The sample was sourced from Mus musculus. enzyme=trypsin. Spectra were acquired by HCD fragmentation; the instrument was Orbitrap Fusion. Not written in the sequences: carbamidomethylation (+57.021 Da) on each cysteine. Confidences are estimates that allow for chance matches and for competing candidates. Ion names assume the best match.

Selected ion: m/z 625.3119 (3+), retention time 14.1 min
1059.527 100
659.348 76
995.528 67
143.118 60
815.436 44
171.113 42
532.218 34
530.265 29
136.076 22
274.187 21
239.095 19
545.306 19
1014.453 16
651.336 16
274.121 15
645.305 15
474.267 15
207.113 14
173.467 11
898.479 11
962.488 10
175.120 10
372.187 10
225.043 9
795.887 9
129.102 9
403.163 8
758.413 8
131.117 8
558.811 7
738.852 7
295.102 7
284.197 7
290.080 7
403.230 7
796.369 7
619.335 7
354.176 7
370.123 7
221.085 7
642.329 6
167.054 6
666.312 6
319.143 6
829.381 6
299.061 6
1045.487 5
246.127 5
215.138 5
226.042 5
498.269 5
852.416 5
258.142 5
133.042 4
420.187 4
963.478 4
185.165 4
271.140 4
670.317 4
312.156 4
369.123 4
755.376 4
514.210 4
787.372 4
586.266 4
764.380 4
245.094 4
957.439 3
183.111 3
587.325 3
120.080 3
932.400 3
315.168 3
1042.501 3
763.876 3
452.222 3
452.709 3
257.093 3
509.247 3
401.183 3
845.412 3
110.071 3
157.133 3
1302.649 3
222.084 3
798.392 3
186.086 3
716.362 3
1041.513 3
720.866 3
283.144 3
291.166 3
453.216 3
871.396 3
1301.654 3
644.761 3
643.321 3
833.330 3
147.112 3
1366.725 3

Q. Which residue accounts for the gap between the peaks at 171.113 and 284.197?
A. They sit 113.084 apart, and that matches leucine or isoleucine (L/I) (residue mass 113.084).

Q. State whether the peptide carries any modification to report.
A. Affirmative: a diglycine remnant of ubiquitin on K6 and oxidation on M8.

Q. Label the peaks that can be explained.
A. 175.120 is y(1) +R, 274.187 is y(2) +V, 403.230 is y(3) +E, 474.267 is y(4) +A, 545.306 is y(5) +A, 659.348 is y(6) +N, 758.413 is y(7) +V, 815.436 is y(8) +G, 1059.527 is y(10) +PM[Oxidation], 530.265 is y(10)^2, 1301.654 is y(11) +K[GG], 651.336 is y(11)^2, 852.416 is y(14)^2 +LCE, 171.113 is b(2) +AV, 284.197 is b(3) +L, 642.329 is y(6)-NH3, 898.479 is y(9)-CH4SO, 995.528 is y(10)-CH4SO, 1041.513 is y(10)-H2O, 1042.501 is y(10)-NH3, 498.269 is y(10)-CH4SO^2, 619.335 is y(11)-CH4SO^2, 798.392 is b(6)-NH3, 143.118 is a(2), 186.086 is int NA, 245.094 is int PM[Oxidation], 246.127 is int LC-CO, 271.140 is int GVN, 274.121 is int LC, 290.080 is int CE, 354.176 is int EK[GG]-H2O, 372.187 is int EK[GG], 401.183 is int PM[Oxidation]GV, 403.163 is int LCE, 514.210 is int CEK[GG]-H2O, 532.218 is int CEK[GG], 586.266 is int PM[Oxidation]GVNA, 645.305 is int LCEK[GG], 133.042 is Imm-C(cam), 1302.649 is y(11) M+1

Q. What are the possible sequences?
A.
1) AVLCEK[GG]PM[Oxidation]GVNAAEVR: near certain

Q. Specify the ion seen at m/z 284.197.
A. That's b(3) at m/z 284.197, in other words the first 3 residues (AVL), charge 1+.